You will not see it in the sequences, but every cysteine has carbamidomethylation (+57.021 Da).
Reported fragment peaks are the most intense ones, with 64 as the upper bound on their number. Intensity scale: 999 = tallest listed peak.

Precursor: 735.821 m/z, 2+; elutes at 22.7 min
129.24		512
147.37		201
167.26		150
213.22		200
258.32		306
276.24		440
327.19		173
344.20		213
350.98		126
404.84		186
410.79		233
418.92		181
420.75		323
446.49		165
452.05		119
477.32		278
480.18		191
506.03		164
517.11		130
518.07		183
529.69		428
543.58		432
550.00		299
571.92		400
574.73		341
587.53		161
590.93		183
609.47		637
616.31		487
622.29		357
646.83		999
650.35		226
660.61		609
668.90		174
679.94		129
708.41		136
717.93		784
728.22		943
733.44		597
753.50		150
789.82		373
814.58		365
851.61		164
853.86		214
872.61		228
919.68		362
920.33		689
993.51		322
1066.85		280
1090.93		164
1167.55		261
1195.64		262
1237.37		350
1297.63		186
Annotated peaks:
y_1: 147.37
y_2: 276.24
y_9++: 543.58
b_5: 616.31
b_8: 919.68
b_10: 1195.64
y_1-H2O: 129.24
b_2-NH3: 213.22
Match: NDRTESSEFEEK
ID confidence: 99%
Modifications: none | Theoretical neutral mass: 1469.6270 Da | Bond coverage: 5 of 11 | Species: Deinococcus radiodurans | Residues the ladder does not order: N1-R3, T4-E5, S6-E8, F9-E10

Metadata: The sample is from Deinococcus radiodurans R1 = ATCC 13939 = DSM 20539. Recorded for this sample: strain: R1 (ATCC 13939); material: whole-cell lysate; genotype: wild type; treatment: 8-oxoG-modified RNA bait; medium: TGY; time: harvested at OD600 0.8; extract: RNA affinity pull-down eluate. The protease used was trypsin. Fragmentation = HCD. Fragments were measured at unit resolution, so match them within 0.5 m/z.